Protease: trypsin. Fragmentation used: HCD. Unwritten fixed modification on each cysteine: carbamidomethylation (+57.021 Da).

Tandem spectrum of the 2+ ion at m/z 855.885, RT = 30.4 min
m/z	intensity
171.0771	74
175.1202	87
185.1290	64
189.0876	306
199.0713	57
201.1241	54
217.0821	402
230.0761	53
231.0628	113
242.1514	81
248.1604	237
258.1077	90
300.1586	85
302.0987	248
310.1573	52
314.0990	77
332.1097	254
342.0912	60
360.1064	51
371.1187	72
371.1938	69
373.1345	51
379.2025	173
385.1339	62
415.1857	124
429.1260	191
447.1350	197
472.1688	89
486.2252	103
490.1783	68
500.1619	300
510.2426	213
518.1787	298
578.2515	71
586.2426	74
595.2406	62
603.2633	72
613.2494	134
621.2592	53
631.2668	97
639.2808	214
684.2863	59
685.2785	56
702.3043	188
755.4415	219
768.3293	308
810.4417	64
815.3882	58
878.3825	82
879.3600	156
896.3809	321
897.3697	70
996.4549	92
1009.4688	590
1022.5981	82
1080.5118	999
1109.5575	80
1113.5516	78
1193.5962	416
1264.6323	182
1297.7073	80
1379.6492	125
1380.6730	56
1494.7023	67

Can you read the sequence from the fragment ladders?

Precursor (2+) at m/z 855.885: neutral mass 1709.755 Da.

The y ions, taken from the C-terminus, build up from water plus a proton (19.018):
y2 248.1604: +229.1426 = a gap that could be K + T
y3 379.2025: +131.0421 = M
y4 510.2426: +131.0401 = M
y5 639.2808: +129.0382 = E
y6 768.3293: +129.0485 = E
y7 896.3809: +128.0516 = Q
y8 1009.4688: +113.0879 = L/I
y9 1080.5118: +71.0430 = A
y10 1193.5962: +113.0844 = L/I
y11 1264.6323: +71.0361 = A
y12 1379.6492: +115.0169 = D
The last y ion falls 331.11 short of MH+, which corresponds to unidentified residues

The b-ion series, read from the N-terminus, with a start of 1.007 (one proton):
b2 217.0821: +216.0748 = a gap that could be D + T, or E + S
b3 332.1097: +115.0276 = D
b4 447.1350: +115.0253 = D
b5 518.1787: +71.0437 = A
b6 631.2668: +113.0881 = L/I
b7 702.3043: +71.0375 = A
b8 815.3882: +113.0839 = L/I

Putting the steps together: [216.0748 Da]DDALALQEEMM[229.1426 Da]. This is not a full sequence. Any L could be I.

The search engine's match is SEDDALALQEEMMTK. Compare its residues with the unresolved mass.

The gap of 216.0748 is SE, calculated 216.075.
The gap of 229.1426 is TK, calculated 229.143.
Peptide mass: 1709.749 Da (calculated).

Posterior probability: 0.99
Peaks accounted for: 248.1604 y2+ | 379.2025 y3+ | 510.2426 y4+ | 639.2808 y5+ | 768.3293 y6+ | 896.3809 y7+ | 1009.4688 y8+ | 1080.5118 y9+ | 1193.5962 y10+ | 1264.6323 y11+ | 1379.6492 y12+ | 1494.7023 y13+ | 217.0821 b2+ | 332.1097 b3+ | 447.1350 b4+ | 518.1787 b5+ | 631.2668 b6+ | 702.3043 b7+ | 815.3882 b8+ | 878.3825 y7-H2O+ | 879.3600 y7-NH3+ | 199.0713 b2-H2O+ | 314.0990 b3-H2O+ | 429.1260 b4-H2O+ | 500.1619 b5-H2O+ | 613.2494 b6-H2O+ | 684.2863 b7-H2O+ | 189.0876 a2+ | 490.1783 a5+ | 603.2633 a6+ | 185.1290 internal-AL | 231.0628 internal-DD | 242.1514 internal-LQ | 258.1077 internal-QE | 300.1586 internal-DAL | 302.0987 internal-DDA | 360.1064 internal-EDD | 371.1938 internal-LQE | 415.1857 internal-DDAL